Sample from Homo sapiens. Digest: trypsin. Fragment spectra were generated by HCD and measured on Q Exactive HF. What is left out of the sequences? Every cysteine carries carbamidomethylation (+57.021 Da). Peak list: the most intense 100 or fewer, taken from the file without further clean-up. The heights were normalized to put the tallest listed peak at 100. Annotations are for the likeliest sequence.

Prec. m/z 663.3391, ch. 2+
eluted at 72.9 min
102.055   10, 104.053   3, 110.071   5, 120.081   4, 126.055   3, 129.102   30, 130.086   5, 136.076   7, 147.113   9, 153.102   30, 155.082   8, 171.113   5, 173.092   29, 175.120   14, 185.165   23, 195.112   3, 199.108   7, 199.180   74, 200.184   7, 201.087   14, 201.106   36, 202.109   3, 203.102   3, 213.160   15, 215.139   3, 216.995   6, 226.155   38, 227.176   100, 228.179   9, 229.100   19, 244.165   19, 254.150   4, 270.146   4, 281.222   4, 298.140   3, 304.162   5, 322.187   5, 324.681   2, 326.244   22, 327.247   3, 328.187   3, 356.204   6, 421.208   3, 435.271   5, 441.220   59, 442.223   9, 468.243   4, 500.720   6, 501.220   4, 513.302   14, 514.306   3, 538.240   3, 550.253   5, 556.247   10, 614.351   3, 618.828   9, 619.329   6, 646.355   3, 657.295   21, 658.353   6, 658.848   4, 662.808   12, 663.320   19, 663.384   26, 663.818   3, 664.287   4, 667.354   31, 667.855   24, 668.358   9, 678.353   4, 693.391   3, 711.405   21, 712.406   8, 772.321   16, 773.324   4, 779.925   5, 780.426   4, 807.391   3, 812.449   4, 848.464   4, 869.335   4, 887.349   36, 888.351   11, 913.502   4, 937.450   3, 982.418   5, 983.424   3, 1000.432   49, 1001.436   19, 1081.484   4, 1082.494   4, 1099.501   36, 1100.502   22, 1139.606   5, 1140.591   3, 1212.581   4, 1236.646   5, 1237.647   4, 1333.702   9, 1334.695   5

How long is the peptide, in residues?
The peptide is 11 residues long.

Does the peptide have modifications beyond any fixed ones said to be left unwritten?
Yes, the peptide carries deamidation on N8.

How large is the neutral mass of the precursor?
That works out to 1324.664 Da: (m/z − 1.00728) × 2.

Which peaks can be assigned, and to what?
175.120,y1
304.162,y2
441.220,y3
556.247,y4
657.295,y5
772.321,y6
887.349,y7
1000.432,y8
500.720,y8 2+
1099.501,y9
550.253,y9 2+
1212.581,y10
227.176,b2
326.244,b3
538.240,y4-H2O
869.335,y7-H2O
982.418,y8-H2O
1081.484,y9-H2O
199.180,a2
185.165,internal LV-CO
213.160,internal LV
328.187,internal VLD
102.055,imm. E
110.071,imm. H
200.184,a2 iso1
228.179,b2 iso1
327.247,b3 iso1
442.223,y3 iso1
501.220,y8 2+ iso1
773.324,y6 iso1
888.351,y7 iso1
983.424,y8-H2O iso1
1001.436,y8 iso1
1082.494,y9-H2O iso1
1100.502,y9 iso1

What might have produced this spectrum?
1) ILVLDDTN[Deamidated]HER - secure